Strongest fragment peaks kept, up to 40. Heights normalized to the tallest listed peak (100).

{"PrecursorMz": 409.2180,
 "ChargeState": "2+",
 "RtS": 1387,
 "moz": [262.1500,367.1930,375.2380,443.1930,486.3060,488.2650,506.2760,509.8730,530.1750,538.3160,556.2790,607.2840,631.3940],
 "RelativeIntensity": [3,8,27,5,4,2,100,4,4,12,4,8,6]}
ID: DVPMLSR, 0.90
Mods: none
Molecular formula: C34H60N10O11S
Calculated mass: 816.4164 Da
Precursor error: +6.2 ppm
Matched intensity: 76%
Stretches of unproven order: D1-P3, S6-R7
Assignments:
  262.1500 y(2)+
  375.2380 y(3)+
  443.1930 b(4)+
  488.2650 y(4)-H2O+
  506.2760 y(4)+
  556.2790 b(5)+

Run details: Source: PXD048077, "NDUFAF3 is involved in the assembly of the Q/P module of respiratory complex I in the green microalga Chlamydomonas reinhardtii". Sample organism: Chlamydomonas reinhardtii. Conditions of this sample: material: purified mitochondria; extract: immunoprecipitation eluate. Proteolytic enzyme: trypsin. Spectra were acquired on Q Exactive.